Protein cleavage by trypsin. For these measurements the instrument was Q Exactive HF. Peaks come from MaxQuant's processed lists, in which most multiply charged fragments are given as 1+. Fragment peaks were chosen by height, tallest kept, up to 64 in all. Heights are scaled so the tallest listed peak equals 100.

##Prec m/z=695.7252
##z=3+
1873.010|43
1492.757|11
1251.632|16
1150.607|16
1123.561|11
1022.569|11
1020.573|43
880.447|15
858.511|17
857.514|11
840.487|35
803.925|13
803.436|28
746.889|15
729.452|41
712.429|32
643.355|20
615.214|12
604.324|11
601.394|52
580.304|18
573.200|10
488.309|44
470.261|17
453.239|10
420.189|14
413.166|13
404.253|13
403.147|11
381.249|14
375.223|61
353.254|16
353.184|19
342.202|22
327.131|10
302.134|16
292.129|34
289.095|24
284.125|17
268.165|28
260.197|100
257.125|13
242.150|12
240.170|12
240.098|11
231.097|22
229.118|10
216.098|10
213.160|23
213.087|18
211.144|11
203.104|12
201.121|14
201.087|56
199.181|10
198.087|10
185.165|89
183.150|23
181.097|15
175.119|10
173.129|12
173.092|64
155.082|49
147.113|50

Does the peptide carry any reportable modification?
No, none to report.

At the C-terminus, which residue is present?
It is lysine (K).

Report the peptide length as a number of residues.
Residues: 19.

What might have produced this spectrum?
LVGPILLQQDKFEAEGTVK (0.99)

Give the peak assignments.
- 185.165: a2
- 147.113: y1
- 1873.010: y17
- 803.436: y14 2+
- 268.165: GPI internal
- 213.160: b2
- 1251.632: y11
- 746.889: y13 2+
- 880.447: y8
- 381.249: GPIL internal
- 404.253: y4
- 604.324: y6
- 1492.757: y13
- 1123.561: y10